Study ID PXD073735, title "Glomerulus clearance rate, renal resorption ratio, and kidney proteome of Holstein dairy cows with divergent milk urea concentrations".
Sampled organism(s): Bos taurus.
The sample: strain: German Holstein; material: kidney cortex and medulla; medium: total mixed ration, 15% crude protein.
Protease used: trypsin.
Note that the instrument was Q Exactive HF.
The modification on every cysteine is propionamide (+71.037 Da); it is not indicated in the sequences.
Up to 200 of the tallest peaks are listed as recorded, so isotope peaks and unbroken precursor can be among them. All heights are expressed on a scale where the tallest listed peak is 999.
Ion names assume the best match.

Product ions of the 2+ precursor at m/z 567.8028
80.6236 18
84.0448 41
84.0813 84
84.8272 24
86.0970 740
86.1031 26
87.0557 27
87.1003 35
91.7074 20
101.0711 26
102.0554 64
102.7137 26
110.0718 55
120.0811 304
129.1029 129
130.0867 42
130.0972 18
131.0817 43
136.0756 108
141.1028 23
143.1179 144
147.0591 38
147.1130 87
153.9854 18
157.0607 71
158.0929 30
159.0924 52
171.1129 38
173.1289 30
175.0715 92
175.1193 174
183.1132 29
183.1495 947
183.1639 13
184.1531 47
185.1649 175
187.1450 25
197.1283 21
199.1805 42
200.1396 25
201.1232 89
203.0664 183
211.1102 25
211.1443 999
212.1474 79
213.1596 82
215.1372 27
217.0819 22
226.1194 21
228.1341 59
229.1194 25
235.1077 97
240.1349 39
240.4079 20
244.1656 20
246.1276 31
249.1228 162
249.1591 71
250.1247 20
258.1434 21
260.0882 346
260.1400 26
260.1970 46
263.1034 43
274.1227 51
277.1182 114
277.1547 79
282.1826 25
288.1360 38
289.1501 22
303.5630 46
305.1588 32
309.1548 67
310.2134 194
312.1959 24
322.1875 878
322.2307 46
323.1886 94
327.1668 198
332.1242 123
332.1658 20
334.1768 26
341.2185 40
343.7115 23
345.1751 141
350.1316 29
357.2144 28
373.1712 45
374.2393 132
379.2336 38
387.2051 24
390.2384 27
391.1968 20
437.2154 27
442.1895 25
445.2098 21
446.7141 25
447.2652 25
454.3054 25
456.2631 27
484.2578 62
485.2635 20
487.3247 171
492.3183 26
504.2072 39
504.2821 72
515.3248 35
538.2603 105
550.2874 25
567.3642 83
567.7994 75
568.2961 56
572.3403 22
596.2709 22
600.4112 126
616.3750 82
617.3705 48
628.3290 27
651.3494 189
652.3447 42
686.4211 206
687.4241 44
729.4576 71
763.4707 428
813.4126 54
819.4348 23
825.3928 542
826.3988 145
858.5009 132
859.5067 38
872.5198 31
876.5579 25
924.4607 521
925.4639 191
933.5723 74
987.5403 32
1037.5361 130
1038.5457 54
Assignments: 86.0970 (L/I immonium), 87.1003 (L/I immonium M+1), 120.0811 (F immonium), 158.0929 (y1-17), 175.1193 (y1), 183.1495 (a2), 184.1531 (a2 M+1), 185.1649 (int. LV-28), 187.1450 (int. LT-28), 197.1283 (int. LT-18), 211.1443 (b2), 212.1474 (b2 M+1), 213.1596 (int. LV), 215.1372 (int. LT), 217.0819 (int. TD), 235.1077 (int. DF-28), 246.1276 (int. VC-28), 263.1034 (int. DF), 274.1227 (int. VC), 288.1360 (int. CL), 305.1588 (y2-17), 310.2134 (b3), 322.1875 (y2), 323.1886 (y2 M+1), 387.2051 (int. LVC), 437.2154 (y3), 456.2631 (a4), 484.2578 (b4), 485.2635 (b4 M+1), 538.2603 (y4), 567.7994 (prec^2+), 568.2961 (prec^2+ M+1), 651.3494 (y5), 813.4126 (b7), 825.3928 (y6), 826.3988 (y6 M+1), 924.4607 (y7), 925.4639 (y7 M+1), 1037.5361 (y8), 1038.5457 (y8 M+1)
Likeliest peptide: PLVCLTDFR - near certain
Modified residues: only the fixed ones
Chemical formula: C51H83N13O14S
Protein match: 2-Hydroxyacid oxidase 2 (HAO2, Q3ZBW2)
Observed mass: 1133.591 Da
Order not fixed by the main ion series: none
Another precursor seems to contribute: SDGIYIINLK, charge 2, m/z 568.32; its peaks: 147.1130 (y1), 203.0664 (b2), 260.0882 (b3), 260.1970 (y2), 373.1712 (b4), 374.2393 (y3), 487.3247 (y4), 600.4112 (y5), 763.4707 (y6), 876.5579 (y7), 933.5723 (y8)